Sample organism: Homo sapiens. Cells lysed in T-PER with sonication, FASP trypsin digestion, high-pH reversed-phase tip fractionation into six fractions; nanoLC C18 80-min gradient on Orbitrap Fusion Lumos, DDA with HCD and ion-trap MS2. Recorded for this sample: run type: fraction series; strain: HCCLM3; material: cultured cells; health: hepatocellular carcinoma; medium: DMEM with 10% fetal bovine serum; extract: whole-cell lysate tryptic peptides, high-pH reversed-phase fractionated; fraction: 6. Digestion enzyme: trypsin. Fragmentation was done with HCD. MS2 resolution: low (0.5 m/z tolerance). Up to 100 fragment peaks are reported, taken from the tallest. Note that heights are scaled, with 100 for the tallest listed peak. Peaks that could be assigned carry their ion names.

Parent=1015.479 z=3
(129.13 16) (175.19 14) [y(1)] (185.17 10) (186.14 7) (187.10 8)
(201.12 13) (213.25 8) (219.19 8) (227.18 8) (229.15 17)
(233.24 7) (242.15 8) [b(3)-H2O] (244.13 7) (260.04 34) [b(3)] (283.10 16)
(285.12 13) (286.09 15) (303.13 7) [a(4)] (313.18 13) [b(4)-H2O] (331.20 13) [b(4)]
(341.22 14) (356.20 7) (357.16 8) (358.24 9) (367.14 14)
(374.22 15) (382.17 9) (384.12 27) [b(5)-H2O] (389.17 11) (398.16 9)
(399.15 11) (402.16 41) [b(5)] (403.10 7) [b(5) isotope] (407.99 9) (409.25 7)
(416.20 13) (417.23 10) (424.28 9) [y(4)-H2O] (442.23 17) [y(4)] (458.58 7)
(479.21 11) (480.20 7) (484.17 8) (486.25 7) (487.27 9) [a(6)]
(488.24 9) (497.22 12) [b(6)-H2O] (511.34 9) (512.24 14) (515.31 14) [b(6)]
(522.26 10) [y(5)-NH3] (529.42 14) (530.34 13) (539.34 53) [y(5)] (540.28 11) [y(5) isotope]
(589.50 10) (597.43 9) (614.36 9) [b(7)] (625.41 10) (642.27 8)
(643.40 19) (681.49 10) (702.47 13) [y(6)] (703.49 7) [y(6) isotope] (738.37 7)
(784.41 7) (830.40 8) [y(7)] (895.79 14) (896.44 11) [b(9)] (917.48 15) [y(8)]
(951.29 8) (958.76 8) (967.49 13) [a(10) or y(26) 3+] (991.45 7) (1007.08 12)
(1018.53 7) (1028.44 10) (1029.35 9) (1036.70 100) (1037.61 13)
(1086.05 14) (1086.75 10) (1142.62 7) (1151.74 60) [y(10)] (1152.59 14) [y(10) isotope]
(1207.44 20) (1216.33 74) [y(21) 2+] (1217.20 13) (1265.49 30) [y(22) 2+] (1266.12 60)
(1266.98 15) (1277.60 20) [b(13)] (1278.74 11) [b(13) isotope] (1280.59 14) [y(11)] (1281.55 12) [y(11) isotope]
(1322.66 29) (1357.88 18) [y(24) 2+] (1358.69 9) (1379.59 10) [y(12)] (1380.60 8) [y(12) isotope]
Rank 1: SGDAAIVEMVPGKPMC[+57.0215]VESFSQYPPLGR with a sodium ion in place of a proton (+21.982 Da) (unlocalised)
P(correct): 0.90
Also possible: none close
Protein: Elongation factor 1-alpha 2 (EEF1A2, Q05639)